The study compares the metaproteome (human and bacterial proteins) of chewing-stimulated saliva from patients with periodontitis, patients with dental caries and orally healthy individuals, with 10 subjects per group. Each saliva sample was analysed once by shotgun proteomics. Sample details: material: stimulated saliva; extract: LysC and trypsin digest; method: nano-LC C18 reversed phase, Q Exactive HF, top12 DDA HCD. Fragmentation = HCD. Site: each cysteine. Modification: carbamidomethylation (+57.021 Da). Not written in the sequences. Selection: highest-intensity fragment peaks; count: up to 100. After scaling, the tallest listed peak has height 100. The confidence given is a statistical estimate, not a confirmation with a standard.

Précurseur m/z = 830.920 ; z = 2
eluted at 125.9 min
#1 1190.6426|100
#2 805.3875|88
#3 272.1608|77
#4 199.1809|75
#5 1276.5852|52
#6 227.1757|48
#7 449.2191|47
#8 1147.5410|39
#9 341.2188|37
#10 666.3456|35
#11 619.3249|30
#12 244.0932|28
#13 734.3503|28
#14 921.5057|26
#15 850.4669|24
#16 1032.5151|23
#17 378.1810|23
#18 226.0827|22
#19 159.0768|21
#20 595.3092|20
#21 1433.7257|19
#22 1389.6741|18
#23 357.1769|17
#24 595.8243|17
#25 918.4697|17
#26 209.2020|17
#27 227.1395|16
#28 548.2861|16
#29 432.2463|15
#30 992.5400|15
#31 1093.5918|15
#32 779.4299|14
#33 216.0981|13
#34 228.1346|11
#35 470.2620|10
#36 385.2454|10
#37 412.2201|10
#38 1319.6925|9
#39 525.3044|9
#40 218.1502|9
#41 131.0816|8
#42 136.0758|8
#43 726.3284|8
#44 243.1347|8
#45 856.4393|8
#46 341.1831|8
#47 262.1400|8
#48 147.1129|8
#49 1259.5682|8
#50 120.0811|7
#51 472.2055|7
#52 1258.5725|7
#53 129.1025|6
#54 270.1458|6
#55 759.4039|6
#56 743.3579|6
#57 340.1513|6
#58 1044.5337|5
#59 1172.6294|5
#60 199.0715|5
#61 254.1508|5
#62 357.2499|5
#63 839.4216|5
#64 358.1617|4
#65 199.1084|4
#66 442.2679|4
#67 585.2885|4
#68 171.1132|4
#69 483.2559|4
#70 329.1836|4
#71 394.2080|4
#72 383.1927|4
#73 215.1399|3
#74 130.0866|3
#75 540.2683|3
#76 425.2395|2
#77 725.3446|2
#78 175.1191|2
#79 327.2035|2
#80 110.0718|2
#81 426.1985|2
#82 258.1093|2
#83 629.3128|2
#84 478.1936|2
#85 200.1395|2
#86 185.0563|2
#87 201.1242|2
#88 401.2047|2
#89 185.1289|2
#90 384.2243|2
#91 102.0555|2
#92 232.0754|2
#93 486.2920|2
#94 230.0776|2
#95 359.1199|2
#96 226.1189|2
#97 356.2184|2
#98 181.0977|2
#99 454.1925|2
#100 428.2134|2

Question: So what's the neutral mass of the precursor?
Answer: The expression (m/z − 1.00728) × 2 evaluates to 1659.825 Da.

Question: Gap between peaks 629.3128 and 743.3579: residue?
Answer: Delta = 114.0451; match: asparagine (N) (residue mass 114.0429).

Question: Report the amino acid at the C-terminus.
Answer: K (lysine).

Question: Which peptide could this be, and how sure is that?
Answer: SALLQ[Deamidated]DNIADAVACAK
Match confidence: 99%
Next best: none found

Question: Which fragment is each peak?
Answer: 805.3875 y8; 272.1608 b3; 199.1809 int. LL-CO; 1276.5852 y12; 227.1757 int. LL; 449.2191 y4; 1147.5410 y11; 619.3249 y6; 734.3503 y7; 1032.5151 y10; 378.1810 y3; 159.0768 b2; 1389.6741 y13; 357.1769 int. ADAV; 918.4697 y9; 548.2861 y5; 228.1346 int. NI; 385.2454 b4; 218.1502 y2; 131.0816 a2; 726.3284 b7-NH3; 243.1347 int. LQ[Deamidated]; 856.4393 b8; 147.1129 y1; 1259.5682 y12-NH3; 472.2055 int. LQ[Deamidated]DN; 1258.5725 y12-H2O; 129.1025 y1-H2O; 743.3579 b7; 254.1508 b3-H2O; 357.2499 a4; 839.4216 b8-NH3; 358.1617 int. LQ[Deamidated]D; 171.1132 int. AV; 215.1399 int. LQ[Deamidated]-CO; 130.0866 y1-NH3; 725.3446 b7-H2O; 258.1093 int. ADA; 629.3128 b6; 200.1395 y2-H2O; 201.1242 y2-NH3; 185.1289 int. AL; 232.0754 int. AC; 230.0776 int. DN; 359.1199 int. Q[Deamidated]DN; 356.2184 int. LLQ[Deamidated]

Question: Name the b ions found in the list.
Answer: b2, b3, b4, b6, b7 and b8.

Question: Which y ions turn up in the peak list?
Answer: y1, y2, y3, y4, y5, y6, y7, y8, y9, y10, y11, y12 and y13.

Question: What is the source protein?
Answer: Lysozyme C (LYZ, P61626), residues 100 to 115.

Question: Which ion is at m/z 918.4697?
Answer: You are looking at y9 at m/z 918.4697, which corresponds to the last 9 residues (IADAVACAK), charge 1+.